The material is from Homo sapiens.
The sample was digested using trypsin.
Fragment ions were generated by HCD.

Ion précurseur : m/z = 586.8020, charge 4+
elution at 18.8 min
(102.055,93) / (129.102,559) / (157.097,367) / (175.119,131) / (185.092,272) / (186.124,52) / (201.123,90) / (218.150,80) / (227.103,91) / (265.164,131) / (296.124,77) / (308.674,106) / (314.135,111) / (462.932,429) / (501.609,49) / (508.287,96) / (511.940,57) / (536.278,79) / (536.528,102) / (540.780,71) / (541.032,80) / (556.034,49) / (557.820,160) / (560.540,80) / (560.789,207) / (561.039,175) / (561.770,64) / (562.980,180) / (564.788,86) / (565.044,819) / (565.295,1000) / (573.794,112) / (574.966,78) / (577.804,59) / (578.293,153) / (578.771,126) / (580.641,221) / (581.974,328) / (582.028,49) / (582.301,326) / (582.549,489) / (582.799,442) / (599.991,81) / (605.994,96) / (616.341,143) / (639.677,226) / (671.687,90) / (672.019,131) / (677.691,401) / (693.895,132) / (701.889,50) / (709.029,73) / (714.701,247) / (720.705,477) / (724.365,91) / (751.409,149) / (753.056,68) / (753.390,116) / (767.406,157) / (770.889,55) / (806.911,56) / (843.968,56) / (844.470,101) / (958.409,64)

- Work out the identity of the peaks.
  175.119 [y1 +R], 265.164 [y4^2+ +PTR], 508.287 [y8^2+], 557.820 [y9^2+ +V], 693.895 [y12^2+ +GSK], 462.932 [y12^3+], 751.409 [y13^2+ +D], 843.968 [y15^2+ +GK], 562.980 [y15^3+], 605.994 [y16^3+ +E], 639.677 [y17^3+ +T], 677.691 [y18^3+ +N], 720.705 [y19^3+ +E], 540.780 [y19^4+], 753.056 [y20^3+ +P], 565.044 [y20^4+], 185.092 [b2 +SP], 314.135 [b3 +E], 958.409 [b9], 296.124 [b3-18], 770.889 [b15-18^2+], 157.097 [a2], 582.301 [precursor-18^4+], 582.549 [precursor-17^4+], 102.055 [E immonium], 541.032 [y19^4+ isotope], 565.295 [y20^4+ isotope], 582.799 [precursor-17^4+ isotope], 753.390 [y20^3+ isotope], 844.470 [y15^2+ isotope]

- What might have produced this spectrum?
  SPENTEGKDGSKVTKQEPTRR (confident)